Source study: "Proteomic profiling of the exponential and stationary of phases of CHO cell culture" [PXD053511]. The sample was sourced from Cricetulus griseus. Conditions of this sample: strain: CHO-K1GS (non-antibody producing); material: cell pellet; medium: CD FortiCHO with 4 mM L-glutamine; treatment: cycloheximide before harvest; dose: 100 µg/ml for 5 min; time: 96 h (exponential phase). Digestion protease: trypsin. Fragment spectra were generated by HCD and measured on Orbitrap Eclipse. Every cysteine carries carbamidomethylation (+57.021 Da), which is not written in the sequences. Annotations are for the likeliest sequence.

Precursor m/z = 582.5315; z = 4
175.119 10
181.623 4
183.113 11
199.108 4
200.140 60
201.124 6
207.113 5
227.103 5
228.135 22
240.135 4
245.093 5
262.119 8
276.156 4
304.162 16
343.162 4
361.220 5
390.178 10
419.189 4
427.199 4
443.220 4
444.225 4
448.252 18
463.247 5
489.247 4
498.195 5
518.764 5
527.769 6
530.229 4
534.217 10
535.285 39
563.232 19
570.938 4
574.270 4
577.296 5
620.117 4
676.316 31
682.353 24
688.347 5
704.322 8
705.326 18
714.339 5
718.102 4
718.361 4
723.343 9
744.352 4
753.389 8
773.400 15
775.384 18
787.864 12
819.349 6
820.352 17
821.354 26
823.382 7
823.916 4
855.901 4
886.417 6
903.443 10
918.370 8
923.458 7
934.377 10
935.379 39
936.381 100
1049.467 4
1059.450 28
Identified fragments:
y1 +R: 175.12
y3 +SV: 361.22
y4 +S: 448.25
y5 +S: 535.29
y6 +F: 682.35
y7 +A: 753.39
b7: 744.35
b14++: 723.34
b15++ +E: 787.86
b16++ +A: 823.38
Possible identities:
* ADKDEGKPTSVTSEEAFSSSVR, probability 90%
Modified residues: none; Chemical formula: C96H155N27O40; Calculated mass: 2326.0925 Da; Mass error: +1.9 ppm; Bonds covered: 8 of 21; Species: Cricetulus griseus
Probably mixed in: NLDDGIDDER/2 at m/z 581.26, with b2 228.14, y2 304.16, b3 343.16, y3 419.19, y4 534.22, y6 704.32, y7 819.35, y8 934.38